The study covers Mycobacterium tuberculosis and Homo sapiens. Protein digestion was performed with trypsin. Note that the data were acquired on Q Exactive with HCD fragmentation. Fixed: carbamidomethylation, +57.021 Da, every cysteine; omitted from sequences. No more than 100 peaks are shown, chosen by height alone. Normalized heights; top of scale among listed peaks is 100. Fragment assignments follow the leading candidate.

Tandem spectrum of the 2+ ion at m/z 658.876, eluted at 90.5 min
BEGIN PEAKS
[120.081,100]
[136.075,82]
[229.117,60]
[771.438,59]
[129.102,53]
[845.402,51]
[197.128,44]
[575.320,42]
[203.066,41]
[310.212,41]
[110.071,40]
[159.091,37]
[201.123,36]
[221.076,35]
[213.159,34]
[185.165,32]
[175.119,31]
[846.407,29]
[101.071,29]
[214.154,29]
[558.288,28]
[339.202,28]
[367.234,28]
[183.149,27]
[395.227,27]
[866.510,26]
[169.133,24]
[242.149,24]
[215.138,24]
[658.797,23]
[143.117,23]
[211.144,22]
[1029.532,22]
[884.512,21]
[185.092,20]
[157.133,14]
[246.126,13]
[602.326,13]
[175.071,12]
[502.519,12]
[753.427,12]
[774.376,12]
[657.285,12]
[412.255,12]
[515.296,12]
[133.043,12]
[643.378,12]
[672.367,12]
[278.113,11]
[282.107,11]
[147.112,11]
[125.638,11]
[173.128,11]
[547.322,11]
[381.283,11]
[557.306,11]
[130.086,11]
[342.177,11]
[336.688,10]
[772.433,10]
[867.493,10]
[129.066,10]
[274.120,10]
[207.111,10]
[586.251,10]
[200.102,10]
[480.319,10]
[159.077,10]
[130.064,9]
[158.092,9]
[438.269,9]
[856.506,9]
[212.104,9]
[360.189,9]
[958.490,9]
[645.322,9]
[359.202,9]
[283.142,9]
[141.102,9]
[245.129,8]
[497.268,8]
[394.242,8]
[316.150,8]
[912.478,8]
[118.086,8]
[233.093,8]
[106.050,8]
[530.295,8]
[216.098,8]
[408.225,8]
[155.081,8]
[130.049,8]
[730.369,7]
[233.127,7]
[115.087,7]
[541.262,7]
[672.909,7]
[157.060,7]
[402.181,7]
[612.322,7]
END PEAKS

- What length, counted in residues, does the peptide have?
  A total of 12 residues.

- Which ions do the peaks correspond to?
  {"106.05": "y1", "221.08": "y2", "242.15": "b2", "412.26": "b4", "575.32": "b5", "672.37": "b6", "771.44": "b7", "884.51": "b8", "203.07": "y2-H2O", "316.15": "y3-H2O", "394.24": "b4-H2O", "395.23": "b4-NH3", "557.31": "b5-H2O", "558.29": "b5-NH3", "753.43": "b7-H2O", "866.51": "b8-H2O", "867.49": "b8-NH3", "101.07": "a1", "214.15": "a2", "547.32": "a5", "310.21": "int PVL", "360.19": "int YPV", "136.08": "Imm-Y"}

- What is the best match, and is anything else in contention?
  QIGLYPVLVIDS
Estimated confidence: 0.99

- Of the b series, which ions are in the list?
  b2, b4, b5, b6, b7 and b8.